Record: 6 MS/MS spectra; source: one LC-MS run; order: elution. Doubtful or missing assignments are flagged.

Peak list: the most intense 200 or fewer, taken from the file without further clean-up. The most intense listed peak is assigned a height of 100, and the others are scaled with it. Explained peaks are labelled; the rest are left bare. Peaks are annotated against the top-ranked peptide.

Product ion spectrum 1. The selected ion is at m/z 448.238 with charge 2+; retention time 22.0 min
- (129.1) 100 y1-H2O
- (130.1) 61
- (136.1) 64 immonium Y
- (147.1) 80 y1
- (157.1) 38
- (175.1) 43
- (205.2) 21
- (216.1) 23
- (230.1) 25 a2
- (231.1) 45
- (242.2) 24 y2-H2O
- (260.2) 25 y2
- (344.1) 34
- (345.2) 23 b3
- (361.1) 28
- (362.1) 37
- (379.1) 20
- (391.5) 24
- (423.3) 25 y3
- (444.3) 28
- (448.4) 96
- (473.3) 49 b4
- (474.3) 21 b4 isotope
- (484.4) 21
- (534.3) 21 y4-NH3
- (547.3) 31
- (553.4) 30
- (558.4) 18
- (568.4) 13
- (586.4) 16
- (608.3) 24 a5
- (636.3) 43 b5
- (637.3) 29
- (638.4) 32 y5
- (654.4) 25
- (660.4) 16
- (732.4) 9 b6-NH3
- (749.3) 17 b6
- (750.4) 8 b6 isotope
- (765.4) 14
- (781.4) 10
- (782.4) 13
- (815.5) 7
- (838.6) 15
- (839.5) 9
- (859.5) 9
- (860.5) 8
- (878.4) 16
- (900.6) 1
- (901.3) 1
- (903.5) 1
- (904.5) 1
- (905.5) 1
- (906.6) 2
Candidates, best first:
1) WASQYLK [65%]
Observed mass: 894.461 Da

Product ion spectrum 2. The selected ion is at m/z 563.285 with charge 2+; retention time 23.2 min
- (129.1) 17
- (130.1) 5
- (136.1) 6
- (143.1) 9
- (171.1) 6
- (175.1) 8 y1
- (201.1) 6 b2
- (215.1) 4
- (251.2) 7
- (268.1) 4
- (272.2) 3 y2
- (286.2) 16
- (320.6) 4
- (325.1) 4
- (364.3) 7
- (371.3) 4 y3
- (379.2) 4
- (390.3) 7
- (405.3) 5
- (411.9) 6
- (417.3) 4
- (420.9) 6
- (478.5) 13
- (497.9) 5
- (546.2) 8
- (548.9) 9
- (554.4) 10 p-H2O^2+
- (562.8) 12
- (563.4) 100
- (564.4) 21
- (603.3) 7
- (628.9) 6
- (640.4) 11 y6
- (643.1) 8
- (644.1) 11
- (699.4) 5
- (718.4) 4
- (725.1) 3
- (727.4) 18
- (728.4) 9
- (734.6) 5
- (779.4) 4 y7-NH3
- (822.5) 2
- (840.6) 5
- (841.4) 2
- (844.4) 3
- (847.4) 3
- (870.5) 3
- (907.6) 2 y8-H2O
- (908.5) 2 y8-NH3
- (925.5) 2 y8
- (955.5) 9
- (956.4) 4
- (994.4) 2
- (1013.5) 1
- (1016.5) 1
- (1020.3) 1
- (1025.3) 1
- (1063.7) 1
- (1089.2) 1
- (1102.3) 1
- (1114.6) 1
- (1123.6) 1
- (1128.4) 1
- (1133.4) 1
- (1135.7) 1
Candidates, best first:
1) AEERPGDVPR [65%]
Observed mass: 1124.555 Da

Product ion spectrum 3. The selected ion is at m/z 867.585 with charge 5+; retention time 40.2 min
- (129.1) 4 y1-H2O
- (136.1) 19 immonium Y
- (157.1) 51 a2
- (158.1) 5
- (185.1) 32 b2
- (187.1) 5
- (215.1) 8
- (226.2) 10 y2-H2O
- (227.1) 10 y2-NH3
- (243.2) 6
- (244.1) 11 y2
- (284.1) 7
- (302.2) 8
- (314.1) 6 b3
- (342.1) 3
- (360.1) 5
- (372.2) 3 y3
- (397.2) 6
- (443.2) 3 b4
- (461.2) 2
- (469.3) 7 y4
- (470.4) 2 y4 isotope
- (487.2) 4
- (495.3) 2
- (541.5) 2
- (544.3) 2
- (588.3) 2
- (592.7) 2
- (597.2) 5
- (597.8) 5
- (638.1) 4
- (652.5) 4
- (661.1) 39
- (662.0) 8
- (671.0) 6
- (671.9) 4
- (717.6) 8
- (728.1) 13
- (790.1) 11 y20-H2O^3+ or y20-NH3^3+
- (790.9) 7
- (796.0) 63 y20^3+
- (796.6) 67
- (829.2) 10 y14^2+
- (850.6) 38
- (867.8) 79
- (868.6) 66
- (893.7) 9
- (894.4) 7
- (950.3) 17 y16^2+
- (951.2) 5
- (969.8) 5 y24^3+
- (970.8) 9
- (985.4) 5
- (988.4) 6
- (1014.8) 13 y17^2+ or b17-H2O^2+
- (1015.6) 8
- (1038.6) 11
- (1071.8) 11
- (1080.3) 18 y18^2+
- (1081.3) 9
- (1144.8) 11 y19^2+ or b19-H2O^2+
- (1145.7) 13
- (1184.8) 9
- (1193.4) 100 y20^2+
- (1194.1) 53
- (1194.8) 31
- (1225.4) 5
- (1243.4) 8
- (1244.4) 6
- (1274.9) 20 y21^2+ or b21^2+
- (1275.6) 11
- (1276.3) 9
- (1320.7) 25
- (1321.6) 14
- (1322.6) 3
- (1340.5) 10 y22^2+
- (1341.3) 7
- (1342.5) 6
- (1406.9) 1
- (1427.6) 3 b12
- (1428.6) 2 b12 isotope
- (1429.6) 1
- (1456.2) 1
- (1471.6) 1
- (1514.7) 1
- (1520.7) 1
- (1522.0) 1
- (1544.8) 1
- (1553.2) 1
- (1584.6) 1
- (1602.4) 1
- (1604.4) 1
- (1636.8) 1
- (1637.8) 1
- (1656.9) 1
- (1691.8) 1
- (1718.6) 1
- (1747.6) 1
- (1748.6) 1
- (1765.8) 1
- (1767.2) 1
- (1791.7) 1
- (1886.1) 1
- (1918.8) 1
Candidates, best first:
1) ALEETEEDHEEDPMMYPEMELESEKENKEQSQPKPK [99%]
Mods: none; Monoisotopic mass: 4332.8872 Da; Observed mass: 4332.889 Da; Residues the ladder does not order: A1-L2, T5-D12, P13-M14, M15-Y16, P17-E18, M19-E20, L21-E22, S23-Q32, P35-K36

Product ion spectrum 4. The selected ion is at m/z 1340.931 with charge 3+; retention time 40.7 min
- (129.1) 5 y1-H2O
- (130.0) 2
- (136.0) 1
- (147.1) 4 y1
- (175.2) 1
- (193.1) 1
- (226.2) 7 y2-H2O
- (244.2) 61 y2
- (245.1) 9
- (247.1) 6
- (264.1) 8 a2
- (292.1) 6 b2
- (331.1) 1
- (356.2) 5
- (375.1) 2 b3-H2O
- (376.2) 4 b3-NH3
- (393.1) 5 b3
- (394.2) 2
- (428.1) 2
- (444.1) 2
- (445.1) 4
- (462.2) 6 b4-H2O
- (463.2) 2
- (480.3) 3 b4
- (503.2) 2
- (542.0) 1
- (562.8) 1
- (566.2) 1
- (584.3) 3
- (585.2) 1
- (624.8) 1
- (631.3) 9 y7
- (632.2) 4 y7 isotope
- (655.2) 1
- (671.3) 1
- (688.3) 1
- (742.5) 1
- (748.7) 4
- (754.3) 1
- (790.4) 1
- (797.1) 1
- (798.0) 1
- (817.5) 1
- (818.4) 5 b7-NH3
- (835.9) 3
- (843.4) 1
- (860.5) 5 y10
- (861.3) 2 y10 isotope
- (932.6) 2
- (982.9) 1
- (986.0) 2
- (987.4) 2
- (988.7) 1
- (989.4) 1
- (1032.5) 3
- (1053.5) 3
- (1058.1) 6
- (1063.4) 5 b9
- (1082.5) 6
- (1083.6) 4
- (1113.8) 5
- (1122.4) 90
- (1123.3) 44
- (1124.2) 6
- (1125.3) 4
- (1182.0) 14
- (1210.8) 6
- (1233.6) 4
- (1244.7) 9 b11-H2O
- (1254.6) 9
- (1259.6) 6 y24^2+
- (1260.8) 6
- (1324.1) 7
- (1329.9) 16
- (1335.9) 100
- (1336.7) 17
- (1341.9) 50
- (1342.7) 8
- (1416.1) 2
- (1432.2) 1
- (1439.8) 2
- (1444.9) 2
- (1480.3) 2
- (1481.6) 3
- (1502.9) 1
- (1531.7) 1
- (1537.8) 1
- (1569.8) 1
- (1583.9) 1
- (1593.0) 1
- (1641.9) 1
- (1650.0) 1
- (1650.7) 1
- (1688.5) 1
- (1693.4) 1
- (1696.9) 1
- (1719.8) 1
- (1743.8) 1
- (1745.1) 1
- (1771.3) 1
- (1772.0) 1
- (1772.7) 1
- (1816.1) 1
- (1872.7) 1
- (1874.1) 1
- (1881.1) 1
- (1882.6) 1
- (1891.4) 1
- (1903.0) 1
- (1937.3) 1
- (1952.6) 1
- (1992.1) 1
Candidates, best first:
1) QYTSPEEIDAQLQAEKQKANEEDEQEEGGDGASGDPK [90%]
Mods: none; Monoisotopic mass: 4019.7628 Da; Observed mass: 4019.771 Da; Residues the ladder does not order: Q1-Y2, P5-D9, A10-Q13, A14-E27, G28-D30, G31-D35

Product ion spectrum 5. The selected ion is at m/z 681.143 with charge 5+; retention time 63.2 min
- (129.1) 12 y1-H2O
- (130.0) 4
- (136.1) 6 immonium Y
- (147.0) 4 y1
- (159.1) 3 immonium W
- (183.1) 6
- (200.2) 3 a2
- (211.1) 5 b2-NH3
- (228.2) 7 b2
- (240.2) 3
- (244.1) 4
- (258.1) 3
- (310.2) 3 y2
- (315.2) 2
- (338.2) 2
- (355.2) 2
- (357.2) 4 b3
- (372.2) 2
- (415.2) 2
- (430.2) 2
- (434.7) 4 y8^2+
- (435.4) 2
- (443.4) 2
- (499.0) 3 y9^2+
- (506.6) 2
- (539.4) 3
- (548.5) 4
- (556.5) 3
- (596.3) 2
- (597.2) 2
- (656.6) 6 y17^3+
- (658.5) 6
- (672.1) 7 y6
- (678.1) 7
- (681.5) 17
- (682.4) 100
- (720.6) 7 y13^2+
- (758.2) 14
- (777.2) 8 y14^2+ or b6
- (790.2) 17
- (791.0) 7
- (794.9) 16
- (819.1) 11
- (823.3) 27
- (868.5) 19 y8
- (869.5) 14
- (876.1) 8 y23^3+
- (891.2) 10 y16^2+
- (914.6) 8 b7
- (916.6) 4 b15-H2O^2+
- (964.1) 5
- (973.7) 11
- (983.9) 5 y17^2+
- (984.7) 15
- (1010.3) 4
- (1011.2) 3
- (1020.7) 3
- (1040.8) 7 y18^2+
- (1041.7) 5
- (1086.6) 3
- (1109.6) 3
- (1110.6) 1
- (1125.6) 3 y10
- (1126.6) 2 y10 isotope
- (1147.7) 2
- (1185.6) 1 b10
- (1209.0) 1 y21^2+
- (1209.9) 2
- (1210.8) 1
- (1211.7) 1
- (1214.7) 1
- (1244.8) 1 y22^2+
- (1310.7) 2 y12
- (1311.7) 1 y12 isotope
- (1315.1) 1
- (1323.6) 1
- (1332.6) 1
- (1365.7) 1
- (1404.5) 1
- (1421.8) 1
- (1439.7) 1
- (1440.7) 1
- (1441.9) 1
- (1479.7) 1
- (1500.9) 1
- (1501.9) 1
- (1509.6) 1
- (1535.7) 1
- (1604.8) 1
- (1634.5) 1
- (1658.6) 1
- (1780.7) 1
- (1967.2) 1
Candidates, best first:
1) LNEQYEHASIHLWDLLEGKEKPVCGTTYK [99%]
Mods: none; Monoisotopic mass: 3400.6762 Da; Observed mass: 3400.679 Da; Residues the ladder does not order: L1-N2, Q4-E6, S9-I10, D14-L16, G18-K19, P22-V23, C24-T27

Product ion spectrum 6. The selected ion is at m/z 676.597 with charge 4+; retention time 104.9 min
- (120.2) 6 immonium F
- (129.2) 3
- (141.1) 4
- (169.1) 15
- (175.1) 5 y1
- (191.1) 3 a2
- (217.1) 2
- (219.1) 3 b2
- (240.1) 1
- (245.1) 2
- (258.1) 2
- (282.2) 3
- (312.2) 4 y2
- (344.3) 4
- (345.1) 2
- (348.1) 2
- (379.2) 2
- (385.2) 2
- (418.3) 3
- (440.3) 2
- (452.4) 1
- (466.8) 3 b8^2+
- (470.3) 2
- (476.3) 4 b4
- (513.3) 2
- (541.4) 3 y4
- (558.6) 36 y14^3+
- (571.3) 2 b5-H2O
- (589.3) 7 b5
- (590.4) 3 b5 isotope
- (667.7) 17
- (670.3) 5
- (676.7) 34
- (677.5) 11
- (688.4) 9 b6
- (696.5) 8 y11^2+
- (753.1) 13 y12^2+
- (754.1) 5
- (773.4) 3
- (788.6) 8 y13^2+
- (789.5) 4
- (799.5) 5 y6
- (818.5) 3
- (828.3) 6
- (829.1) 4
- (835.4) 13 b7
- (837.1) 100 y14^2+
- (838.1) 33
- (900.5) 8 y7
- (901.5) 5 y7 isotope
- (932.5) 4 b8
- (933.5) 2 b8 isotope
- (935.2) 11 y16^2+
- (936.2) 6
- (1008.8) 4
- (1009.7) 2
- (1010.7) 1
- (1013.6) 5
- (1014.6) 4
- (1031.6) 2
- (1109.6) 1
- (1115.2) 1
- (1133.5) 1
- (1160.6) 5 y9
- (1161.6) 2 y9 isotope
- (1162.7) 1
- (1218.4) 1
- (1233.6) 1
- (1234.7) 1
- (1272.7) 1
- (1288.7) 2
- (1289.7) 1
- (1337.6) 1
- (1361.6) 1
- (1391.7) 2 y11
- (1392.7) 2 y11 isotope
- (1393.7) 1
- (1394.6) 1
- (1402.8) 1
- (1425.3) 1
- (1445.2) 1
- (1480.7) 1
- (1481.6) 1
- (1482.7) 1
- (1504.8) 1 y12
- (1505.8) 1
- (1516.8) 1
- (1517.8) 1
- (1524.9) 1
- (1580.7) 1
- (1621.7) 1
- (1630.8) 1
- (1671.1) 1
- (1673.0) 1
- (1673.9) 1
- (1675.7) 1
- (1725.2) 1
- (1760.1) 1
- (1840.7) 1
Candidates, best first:
1) SMEQIVFPVPAICQFLTEETKHR [99%]
Mods: none; Monoisotopic mass: 2702.3560 Da; Observed mass: 2702.359 Da; Residues the ladder does not order: S1-M2, E3-Q4, C13-Q14, F15-L16, T20-K21

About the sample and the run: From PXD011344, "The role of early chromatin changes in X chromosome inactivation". The sample under study is from Mus musculus. Experimental condition: strain: TX1072 female embryonic stem cell line or derived clone; material: embryonic stem cell nuclear extract; extract: anti-FLAG immunoprecipitation, on-bead digest. The proteins were cleaved with trypsin. These are HCD spectra acquired on Orbitrap Fusion. Fragment m/z values are accurate only to about 0.5.